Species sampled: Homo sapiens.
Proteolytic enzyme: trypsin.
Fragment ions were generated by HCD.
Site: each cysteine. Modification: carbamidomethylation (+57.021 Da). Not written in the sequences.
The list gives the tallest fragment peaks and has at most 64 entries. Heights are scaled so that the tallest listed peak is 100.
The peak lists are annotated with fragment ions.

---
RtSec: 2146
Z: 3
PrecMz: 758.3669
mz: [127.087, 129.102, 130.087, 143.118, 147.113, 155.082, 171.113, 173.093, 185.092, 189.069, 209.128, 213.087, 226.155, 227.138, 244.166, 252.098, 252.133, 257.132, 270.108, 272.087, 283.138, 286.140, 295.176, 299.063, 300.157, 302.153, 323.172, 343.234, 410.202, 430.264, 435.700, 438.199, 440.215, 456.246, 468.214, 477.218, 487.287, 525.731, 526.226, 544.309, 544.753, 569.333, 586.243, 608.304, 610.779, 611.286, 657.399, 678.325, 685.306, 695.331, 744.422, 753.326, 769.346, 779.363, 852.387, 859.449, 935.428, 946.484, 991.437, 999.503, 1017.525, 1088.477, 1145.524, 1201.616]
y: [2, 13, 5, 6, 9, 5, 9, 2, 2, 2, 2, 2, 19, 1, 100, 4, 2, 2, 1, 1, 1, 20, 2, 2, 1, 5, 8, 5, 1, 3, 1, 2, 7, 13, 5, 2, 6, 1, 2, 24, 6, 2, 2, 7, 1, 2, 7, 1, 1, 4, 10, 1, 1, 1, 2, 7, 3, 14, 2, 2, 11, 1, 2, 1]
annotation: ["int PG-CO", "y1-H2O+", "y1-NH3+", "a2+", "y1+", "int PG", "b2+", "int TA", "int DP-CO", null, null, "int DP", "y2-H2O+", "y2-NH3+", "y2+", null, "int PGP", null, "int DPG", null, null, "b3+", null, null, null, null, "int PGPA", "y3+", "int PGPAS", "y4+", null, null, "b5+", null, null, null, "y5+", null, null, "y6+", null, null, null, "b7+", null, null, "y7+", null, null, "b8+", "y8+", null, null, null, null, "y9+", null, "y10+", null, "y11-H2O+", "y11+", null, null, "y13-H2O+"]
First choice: VADPGPASTGSNTTASDSLGGSVPK
Confidence: 0.99
Formula: C93H153N27O39 | Mass error: -1.3 ppm | Share of listed intensity explained: 80% | Backbone bonds with an ion: 16 of 24 | Protein match: Ras-responsive element-binding protein 1 (RREB1, Q92766) | Observed mass: 2272.079 Da | Order not fixed by the main ion series: V1-A2, P4-G5, P6-A7, T9-T14